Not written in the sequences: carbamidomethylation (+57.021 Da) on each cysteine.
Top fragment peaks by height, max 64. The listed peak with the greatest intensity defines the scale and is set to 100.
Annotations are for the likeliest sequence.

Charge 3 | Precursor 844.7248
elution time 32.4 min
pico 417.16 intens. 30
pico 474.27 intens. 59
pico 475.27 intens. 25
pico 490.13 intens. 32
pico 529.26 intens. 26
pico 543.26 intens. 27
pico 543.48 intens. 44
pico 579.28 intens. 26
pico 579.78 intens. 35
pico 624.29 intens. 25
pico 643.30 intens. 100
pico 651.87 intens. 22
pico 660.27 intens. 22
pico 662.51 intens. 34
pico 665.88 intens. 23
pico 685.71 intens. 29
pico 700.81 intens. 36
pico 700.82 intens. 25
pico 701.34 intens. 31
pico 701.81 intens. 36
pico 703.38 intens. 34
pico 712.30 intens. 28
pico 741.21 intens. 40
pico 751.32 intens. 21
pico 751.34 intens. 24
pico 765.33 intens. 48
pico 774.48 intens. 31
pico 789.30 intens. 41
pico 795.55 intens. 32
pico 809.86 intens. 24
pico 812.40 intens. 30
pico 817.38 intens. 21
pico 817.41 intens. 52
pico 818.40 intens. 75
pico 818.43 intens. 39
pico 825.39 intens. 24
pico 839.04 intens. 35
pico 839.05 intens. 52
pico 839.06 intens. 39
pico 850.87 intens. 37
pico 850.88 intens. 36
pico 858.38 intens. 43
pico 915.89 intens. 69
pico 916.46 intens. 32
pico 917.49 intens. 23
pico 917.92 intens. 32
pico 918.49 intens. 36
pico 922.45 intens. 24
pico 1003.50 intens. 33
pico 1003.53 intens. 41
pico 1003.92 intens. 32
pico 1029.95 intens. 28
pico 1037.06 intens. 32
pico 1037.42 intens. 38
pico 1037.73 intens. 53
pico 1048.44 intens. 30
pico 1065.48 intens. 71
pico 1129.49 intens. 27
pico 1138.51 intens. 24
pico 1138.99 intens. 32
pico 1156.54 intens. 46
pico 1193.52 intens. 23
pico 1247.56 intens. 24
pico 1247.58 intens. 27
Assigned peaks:
- y4, 474.27
- y7, 817.41
- y8, 916.46
- y9, 1003.50
- y11, 1247.58
- y11++, 624.29
- b5, 712.30
- b6, 825.39
- b7, 922.45
- b8++, 543.26
- b9, 1156.54
- b10++, 643.30
- b11++, 700.81
- b12++, 765.33
- b14++, 858.38
- b15++, 915.89
- b17++, 1029.95
- b18++, 1065.48
- b19++, 1129.49
- b20++, 1193.52
- p-NH3+++, 839.05
- internal SVDD, 417.16
Likeliest peptide: KKPDY[Phospho]LPYAEDESVDDLAQQK, high
Mods: phosphorylation on Y5 | Formula: C108H167N26O42P | Theoretical neutral mass: 2531.1469 Da | Precursor mass error: +2.2 ppm | Cleavages seen: 15 of 20 | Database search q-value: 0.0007 | Protein match: U4/U6.U5 tri-snRNP-associated protein 1 (SART1, O43290) | Precursor neutral mass: 2531.153 Da

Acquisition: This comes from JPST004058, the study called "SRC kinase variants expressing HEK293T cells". Origin (species): Homo sapiens. Sample details: strain: HEK293T; material: cell lysate; extract: TiO2 phosphopeptide enrichment. Digestion enzyme: trypsin.